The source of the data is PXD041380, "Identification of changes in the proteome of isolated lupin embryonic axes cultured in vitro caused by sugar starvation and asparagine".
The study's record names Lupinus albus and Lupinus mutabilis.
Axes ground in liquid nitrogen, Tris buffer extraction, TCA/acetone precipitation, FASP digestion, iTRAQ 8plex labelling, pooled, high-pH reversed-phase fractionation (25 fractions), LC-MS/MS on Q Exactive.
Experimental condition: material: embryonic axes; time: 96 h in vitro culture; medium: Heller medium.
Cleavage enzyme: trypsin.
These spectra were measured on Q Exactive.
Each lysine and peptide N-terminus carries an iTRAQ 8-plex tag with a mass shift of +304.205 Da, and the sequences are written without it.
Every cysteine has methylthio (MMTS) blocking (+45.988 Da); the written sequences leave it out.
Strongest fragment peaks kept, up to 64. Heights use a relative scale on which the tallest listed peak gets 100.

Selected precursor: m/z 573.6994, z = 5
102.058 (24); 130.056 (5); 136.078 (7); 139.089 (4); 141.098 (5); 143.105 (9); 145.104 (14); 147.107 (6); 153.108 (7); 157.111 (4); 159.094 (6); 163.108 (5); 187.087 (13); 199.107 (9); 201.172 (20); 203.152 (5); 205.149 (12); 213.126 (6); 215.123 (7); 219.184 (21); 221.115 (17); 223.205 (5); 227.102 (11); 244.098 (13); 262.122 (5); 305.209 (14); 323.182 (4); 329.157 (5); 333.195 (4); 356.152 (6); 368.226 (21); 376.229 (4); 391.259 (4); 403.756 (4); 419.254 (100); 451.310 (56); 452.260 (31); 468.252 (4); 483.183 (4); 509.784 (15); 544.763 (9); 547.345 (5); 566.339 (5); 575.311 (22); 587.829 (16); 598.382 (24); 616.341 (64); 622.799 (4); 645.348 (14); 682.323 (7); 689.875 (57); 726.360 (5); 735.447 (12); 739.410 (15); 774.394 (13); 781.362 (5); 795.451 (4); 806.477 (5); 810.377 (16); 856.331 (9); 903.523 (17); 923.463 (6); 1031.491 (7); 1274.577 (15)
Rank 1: NPEEEQGGEIVFGGVDPAHFK
Estimated confidence: 99%
Molecular formula: C114[13C]14H194N32[15N]2O40
Calculated monoisotopic mass: 2863.4602 Da
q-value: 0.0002
Protein match: Putative phytepsin (Lalb_Chr18g0056551, A0A6A4P4W8)
Protein positions: 235-255
Neutral mass: 2863.461 Da
Stretches of unproven order: P2-E3, E5-Q6, G7-E9, G14-V15, F20-K21
Labelled peaks:
y2 598.382
y3 735.447
y3(2+) 368.226
y4 806.477
y5 903.523
y6(2+) 509.784
y8(2+) 587.829
y9(2+) 616.341
y10(2+) 689.875
y11(2+) 739.410
b1 419.254
b3 645.348
b4 774.394
b6 1031.491
b9 1274.577
a1 391.259
int PE-28 199.107
int PE 227.102